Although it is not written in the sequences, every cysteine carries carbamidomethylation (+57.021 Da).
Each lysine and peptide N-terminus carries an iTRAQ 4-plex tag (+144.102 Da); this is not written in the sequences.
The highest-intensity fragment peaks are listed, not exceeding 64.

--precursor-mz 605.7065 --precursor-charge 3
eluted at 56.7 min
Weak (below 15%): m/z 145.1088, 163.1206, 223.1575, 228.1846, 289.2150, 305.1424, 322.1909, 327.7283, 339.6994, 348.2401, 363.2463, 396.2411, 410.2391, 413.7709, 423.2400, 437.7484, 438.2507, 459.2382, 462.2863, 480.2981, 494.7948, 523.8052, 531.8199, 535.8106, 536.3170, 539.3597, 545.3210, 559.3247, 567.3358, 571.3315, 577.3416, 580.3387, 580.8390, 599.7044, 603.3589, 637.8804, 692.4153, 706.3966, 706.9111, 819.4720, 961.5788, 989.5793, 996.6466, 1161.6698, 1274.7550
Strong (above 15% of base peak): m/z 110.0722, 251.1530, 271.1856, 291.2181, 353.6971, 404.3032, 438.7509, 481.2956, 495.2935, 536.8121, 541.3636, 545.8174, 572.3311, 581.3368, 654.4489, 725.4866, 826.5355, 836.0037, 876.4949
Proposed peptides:
* CKELGITALHIK (prob. 99%)
PTMs: only the fixed ones; Formula: C73[13C]9H143N20[15N]3O20S; Share of listed intensity explained: 82%; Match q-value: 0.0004; Protein's organism: Homo sapiens; Residues whose order the peaks leave open: none
Matched peaks: y1 = 291.2181 | y2 = 404.3032 | y3 = 541.3636 | y3^2 = 271.1856 | y4 = 654.4489 | y4^2 = 327.7283 | y5 = 725.4866 | y5^2 = 363.2463 | y6 = 826.5355 | y6^2 = 413.7709 | y8 = 996.6466 | b1 = 305.1424 | b2 = 577.3416 | b3^2 = 353.6971 | b4 = 819.4720 | b4^2 = 410.2391 | b5 = 876.4949 | b5^2 = 438.7509 | b6 = 989.5793 | b6^2 = 495.2935 | b7^2 = 545.8174 | b8 = 1161.6698 | b8^2 = 581.3368 | b9 = 1274.7550 | b9^2 = 637.8804 | b7-H2O^2 = 536.8121 | b8-H2O^2 = 572.3311 | a6 = 961.5788 | precursor-H2O^3 = 599.7044 | int LH-CO = 223.1575 | int LH = 251.1530 | int ALH = 322.1909 | int TALH = 423.2400 | imm(H) = 110.0722 | tag ion = 145.1088

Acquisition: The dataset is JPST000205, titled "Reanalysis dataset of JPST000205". Sample species: Homo sapiens. Quantitative proteomics comparing a metastatic clone of the colorectal cancer cell line HCT116 with its non-metastatic parent clone. Samples were iTRAQ 4-plex labelled (metastatic: 116/117. Conditions of this sample: strain: HCT116; material: cells; health: colorectal cancer; itraq mix: metastatic clone (116, 117) vs non-metastatic parent clone (114, 115). The peptides come from proteins digested with trypsin. The measurements were made on LTQ Orbitrap Velos.